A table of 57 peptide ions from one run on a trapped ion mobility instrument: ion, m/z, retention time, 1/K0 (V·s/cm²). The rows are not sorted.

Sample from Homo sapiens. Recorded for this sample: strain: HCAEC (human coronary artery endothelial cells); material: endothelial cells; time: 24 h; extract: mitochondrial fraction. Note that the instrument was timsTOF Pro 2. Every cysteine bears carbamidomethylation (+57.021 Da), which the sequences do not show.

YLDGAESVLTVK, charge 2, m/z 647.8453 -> 1/K0 0.930, RT 30.6 min
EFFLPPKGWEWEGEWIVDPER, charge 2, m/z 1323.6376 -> 1/K0 1.352, RT 50.9 min
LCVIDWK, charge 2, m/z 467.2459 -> 1/K0 0.779, RT 29.6 min
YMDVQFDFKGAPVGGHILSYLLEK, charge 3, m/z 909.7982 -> 1/K0 1.013, RT 49.4 min
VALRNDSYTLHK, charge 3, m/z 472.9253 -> 1/K0 0.771, RT 10.9 min
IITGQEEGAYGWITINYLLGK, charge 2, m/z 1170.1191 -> 1/K0 1.260, RT 51.7 min
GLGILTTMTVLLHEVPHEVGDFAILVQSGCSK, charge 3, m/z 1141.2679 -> 1/K0 1.227, RT 54.1 min
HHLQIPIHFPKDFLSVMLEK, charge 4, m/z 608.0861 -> 1/K0 0.861, RT 46.5 min
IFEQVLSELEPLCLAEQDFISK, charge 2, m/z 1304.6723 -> 1/K0 1.347, RT 53.7 min
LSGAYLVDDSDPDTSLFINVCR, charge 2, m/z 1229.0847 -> 1/K0 1.258, RT 46.3 min
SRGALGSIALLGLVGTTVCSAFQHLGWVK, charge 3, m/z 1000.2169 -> 1/K0 1.219, RT 53.9 min
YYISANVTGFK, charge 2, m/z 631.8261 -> 1/K0 0.925, RT 29.2 min
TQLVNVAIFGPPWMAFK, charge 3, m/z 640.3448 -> 1/K0 0.950, RT 52.4 min
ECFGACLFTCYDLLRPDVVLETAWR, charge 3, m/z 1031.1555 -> 1/K0 1.048, RT 52.6 min
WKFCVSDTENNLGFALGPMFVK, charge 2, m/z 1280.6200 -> 1/K0 1.330, RT 49.7 min
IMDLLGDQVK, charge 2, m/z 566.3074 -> 1/K0 0.883, RT 31.9 min
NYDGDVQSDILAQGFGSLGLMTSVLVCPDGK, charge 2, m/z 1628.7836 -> 1/K0 1.451, RT 53.8 min
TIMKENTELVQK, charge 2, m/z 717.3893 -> 1/K0 1.002, RT 13.1 min
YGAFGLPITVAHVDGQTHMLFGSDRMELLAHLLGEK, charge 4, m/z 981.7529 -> 1/K0 1.164, RT 51.1 min
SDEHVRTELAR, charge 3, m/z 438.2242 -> 1/K0 0.739, RT 7.9 min
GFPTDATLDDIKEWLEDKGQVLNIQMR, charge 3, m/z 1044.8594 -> 1/K0 1.142, RT 51.4 min
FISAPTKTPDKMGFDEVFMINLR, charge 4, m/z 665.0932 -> 1/K0 0.855, RT 45.3 min
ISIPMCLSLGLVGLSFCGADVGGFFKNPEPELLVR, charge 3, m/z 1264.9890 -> 1/K0 1.176, RT 54.0 min
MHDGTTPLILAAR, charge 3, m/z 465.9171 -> 1/K0 0.722, RT 23.2 min
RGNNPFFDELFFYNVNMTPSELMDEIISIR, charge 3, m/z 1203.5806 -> 1/K0 1.145, RT 54.5 min
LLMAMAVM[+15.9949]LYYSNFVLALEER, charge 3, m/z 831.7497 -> 1/K0 1.031, RT 53.6 min
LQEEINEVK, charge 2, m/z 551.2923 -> 1/K0 0.859, RT 13.7 min
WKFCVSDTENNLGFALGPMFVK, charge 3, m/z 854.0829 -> 1/K0 0.968, RT 49.6 min
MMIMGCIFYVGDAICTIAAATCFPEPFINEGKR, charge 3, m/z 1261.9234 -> 1/K0 1.308, RT 54.4 min
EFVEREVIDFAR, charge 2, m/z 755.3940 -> 1/K0 1.030, RT 31.5 min
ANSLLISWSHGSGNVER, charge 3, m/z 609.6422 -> 1/K0 0.832, RT 27.1 min
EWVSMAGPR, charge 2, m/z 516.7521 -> 1/K0 0.841, RT 21.4 min
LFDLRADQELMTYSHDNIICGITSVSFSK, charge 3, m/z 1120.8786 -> 1/K0 1.121, RT 49.6 min
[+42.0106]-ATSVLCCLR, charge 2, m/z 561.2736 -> 1/K0 0.869, RT 38.3 min
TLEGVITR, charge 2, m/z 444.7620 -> 1/K0 0.773, RT 16.8 min
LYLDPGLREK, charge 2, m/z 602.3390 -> 1/K0 0.926, RT 20.4 min
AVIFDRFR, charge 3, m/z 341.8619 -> 1/K0 0.695, RT 22.2 min
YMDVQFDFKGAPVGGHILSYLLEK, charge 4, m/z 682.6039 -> 1/K0 0.989, RT 49.4 min
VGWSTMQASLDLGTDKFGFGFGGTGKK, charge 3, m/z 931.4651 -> 1/K0 1.128, RT 45.0 min
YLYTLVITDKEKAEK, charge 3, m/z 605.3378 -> 1/K0 0.880, RT 23.8 min
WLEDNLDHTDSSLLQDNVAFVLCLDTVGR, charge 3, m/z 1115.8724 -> 1/K0 1.068, RT 52.2 min
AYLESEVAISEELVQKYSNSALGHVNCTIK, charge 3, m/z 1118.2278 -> 1/K0 1.218, RT 47.8 min
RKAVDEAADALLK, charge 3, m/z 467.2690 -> 1/K0 0.775, RT 16.0 min
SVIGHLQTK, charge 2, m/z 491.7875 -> 1/K0 0.844, RT 9.8 min
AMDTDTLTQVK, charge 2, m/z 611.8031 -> 1/K0 0.917, RT 18.6 min
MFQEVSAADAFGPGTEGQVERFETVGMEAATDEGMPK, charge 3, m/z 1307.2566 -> 1/K0 1.258, RT 47.1 min
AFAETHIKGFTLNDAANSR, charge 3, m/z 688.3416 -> 1/K0 0.905, RT 24.3 min
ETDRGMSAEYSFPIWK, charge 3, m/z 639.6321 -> 1/K0 0.867, RT 36.6 min
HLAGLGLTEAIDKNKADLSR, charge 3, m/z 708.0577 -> 1/K0 0.965, RT 24.9 min
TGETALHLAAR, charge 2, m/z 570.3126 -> 1/K0 0.905, RT 12.8 min
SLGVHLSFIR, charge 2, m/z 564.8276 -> 1/K0 0.895, RT 31.0 min
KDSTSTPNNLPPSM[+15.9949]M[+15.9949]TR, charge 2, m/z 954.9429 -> 1/K0 1.127, RT 37.0 min
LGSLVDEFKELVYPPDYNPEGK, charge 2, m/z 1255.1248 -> 1/K0 1.288, RT 49.2 min
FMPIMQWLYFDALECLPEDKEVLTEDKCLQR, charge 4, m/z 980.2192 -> 1/K0 1.102, RT 52.8 min
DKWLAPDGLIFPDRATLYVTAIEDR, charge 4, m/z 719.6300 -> 1/K0 0.943, RT 49.4 min
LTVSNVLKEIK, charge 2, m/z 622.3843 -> 1/K0 0.975, RT 30.1 min
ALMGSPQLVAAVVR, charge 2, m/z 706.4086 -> 1/K0 0.995, RT 39.3 min